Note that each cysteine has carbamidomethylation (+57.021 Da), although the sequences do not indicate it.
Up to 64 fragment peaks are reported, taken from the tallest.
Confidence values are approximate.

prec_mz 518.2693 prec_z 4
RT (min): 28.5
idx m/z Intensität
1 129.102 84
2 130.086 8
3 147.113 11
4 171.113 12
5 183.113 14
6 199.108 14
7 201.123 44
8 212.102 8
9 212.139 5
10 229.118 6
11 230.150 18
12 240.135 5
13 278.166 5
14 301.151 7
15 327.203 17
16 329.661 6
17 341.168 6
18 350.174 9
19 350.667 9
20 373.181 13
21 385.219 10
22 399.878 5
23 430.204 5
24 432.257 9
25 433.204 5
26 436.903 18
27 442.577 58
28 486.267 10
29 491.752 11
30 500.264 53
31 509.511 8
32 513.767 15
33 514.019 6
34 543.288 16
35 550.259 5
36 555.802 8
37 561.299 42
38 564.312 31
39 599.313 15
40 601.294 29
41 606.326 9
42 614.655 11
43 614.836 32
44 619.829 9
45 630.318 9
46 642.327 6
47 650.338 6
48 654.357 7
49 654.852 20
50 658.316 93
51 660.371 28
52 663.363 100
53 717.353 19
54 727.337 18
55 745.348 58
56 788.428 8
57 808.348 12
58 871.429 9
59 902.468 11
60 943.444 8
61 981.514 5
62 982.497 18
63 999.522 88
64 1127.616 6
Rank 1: DLRTDGSPTKPNQVEREK
ID confidence: near certain, 99%
Competing matches: -
Modifications: none | Chemical formula: C85H144N28O32 | Calculated mass: 2069.0501 Da | Error: -1.0 ppm | Explained intensity: 88% | Bond coverage: 15 of 17 | From protein: Remodeling and spacing factor 1-like (LOC113497447, A0A7E5VXF6) | Precursor neutral mass: 2069.048 Da | Order taken from the database: D1-L2, R16-E17
Matched peaks: y1-H2O (129.102), y1-NH3 (130.086), y1 (147.113), int. PT-CO (171.113), int. PT (199.108), a2 (201.123), int. PN (212.102), int. TK-H2O (212.139), b2 (229.118), int. TK (230.150), b5^2 (301.151), int. PTK (327.203), b6^2 (329.661), b7^2 (373.181), b3 (385.219), int. RTDG (430.204), y3 (432.257), y11^3 (442.577), b4 (486.267), y8-NH3^2 (491.752), y8^2 (500.264), precursor-H2O^4 (513.767), precursor-H2O^4 13C (514.019), y4-H2O (543.288), y9-NH3^2 (555.802), y4 (561.299), y9^2 (564.312), b5 (601.294), y10-NH3^2 (606.326), y16^3 (614.655), y10^2 (614.836), a6 (630.318), y11-H2O^2 (654.357), y11-NH3^2 (654.852), b6 (658.316), y5 (660.371), y11^2 (663.363), a7 (717.353), b7-H2O (727.337), b7 (745.348), y6 (788.428), y7 (902.468), b9 (943.444), y8-H2O (981.514), y8-NH3 (982.497), y8 (999.522), y9 (1127.616)

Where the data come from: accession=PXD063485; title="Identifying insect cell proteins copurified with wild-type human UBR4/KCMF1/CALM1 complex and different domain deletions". Organism(s): Trichoplusia ni. Recorded for this sample: strain: High Five cells; material: purified recombinant human UBR4/KCMF1/CALM1 complex with copurified insect proteins; extract: HisTrap affinity and size-exclusion purification. The peptides come from proteins digested with trypsin. Instrument: Orbitrap Exploris 480; fragmentation: HCD.